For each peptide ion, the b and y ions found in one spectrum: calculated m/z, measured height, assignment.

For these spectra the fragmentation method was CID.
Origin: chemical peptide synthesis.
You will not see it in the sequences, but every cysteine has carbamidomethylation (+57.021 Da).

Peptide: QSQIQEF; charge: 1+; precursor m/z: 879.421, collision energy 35
344.156 11 b3
457.241 9 b4
536.271 7 y4
585.299 35 b5
664.330 9 y5
714.342 100 b6

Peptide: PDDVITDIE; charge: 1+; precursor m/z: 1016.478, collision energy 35
328.114 9 b3
427.182 9 b4
540.266 20 b5
590.303 3 y5
641.314 10 b6
756.341 67 b7
869.425 100 b8

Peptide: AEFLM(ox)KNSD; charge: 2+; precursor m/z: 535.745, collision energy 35
201.087 23 b2
221.077 14 y2
335.120 3 y3
348.155 28 b3
368.689 3 b6^2
425.710 6 b7^2
435.705 75 y7^2
461.239 23 b4
463.215 20 y4
469.226 100 b8^2
500.226 6 y8^2
608.275 14 b5
610.250 33 y5
723.334 23 y6
736.370 6 b6
850.413 20 b7
870.403 39 y7
937.445 5 b8

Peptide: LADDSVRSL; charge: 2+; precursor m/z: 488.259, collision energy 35
185.128 29 b2
219.134 9 y2
300.155 12 b3
375.235 22 y3
379.196 3 b7^2
396.198 3 y7^2
415.182 17 b4
422.712 18 b8^2
431.717 12 y8^2
474.303 20 y4
502.214 5 b5
561.336 23 y5
601.283 5 b6
676.362 20 y6
757.384 14 b7
791.389 100 y7
844.416 7 b8
862.427 15 y8

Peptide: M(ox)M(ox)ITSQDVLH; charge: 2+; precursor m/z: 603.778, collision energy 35
269.161 10 y2
295.078 43 b2
368.229 10 y3
400.201 19 y7^2
408.162 30 b3
456.743 5 y8^2
483.256 12 y4
509.210 18 b4
530.261 3 y9^2
596.242 32 b5
611.315 3 y5
698.347 40 y6
724.300 4 b6
799.394 100 y7
839.327 7 b7
912.479 54 y8
938.396 5 b8
1051.480 10 b9
1059.514 3 y9

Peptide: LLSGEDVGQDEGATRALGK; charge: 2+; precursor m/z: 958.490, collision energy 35
314.207 1 b3
317.218 2 y3
371.229 3 b4
388.255 4 y4
500.271 2 b5
509.270 1 y10^2
544.357 5 y5
573.299 2 y11^2
601.810 6 y12^2
615.298 11 b6
645.404 10 y6
651.344 19 y13^2
708.857 13 y14^2
714.367 10 b7
716.441 4 y7
764.866 4 b15^2
771.388 2 b8
773.463 27 y8
800.384 4 b16^2
801.890 15 y16^2
845.406 62 y17^2
856.926 100 b17^2
885.437 7 b18^2
899.447 5 b9
901.948 4 y18^2
902.505 63 y9
1014.474 21 b10
1017.532 19 y10
1143.516 5 b11
1145.591 7 y11
1202.612 56 y12
1271.575 2 b13
1301.681 49 y13
1372.623 1 b14
1416.708 10 y14
1528.724 5 b15
1545.750 1 y15
1599.761 5 b16
1602.772 2 y16
1689.804 4 y17
1712.845 12 b17
1769.866 3 b18

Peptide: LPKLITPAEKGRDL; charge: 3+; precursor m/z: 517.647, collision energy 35
211.144 6 b2
226.665 3 b4^2
294.677 6 y5^2
339.239 12 b3
443.243 53 y8^2
452.323 16 b4
460.251 25 y4
482.297 3 b9^2
493.767 28 y9^2
550.309 47 y10^2
565.407 6 b5
588.346 12 y5
606.851 100 y11^2
666.455 9 b6
670.898 66 y12^2
710.420 6 b13^2
717.389 9 y6
719.425 50 y13^2
885.479 12 y8
963.587 6 b9
986.527 3 y9

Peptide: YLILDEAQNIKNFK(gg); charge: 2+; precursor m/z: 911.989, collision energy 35
261.156 11 y1
277.155 14 b2
390.239 20 b3
408.224 35 y2
503.323 8 b4
522.267 28 y3
538.796 3 y8^2
603.317 2 y9^2
618.350 13 b5
650.362 100 y4
651.359 19 b11^2
660.831 6 y10^2
708.380 4 b12^2
717.373 23 y11^2
747.392 9 b6
763.446 29 y5
773.915 32 y12^2
781.914 9 b13^2
818.429 14 b7
830.457 3 y13^2
877.489 54 y6
946.488 15 b8
1005.548 20 y7
1060.531 24 b9
1076.585 39 y8
1173.615 64 b10
1205.627 27 y9
1301.710 9 b11
1320.654 41 y10
1415.753 24 b12
1433.738 23 y11
1546.822 6 y12
1562.821 56 b13

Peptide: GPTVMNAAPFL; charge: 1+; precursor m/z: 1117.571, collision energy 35
376.223 11 y3
447.260 3 y4
600.281 6 b6
632.340 5 y6
671.318 8 b7
742.355 100 b8
763.381 8 y7
839.408 3 b9
862.449 2 y8
986.476 30 b10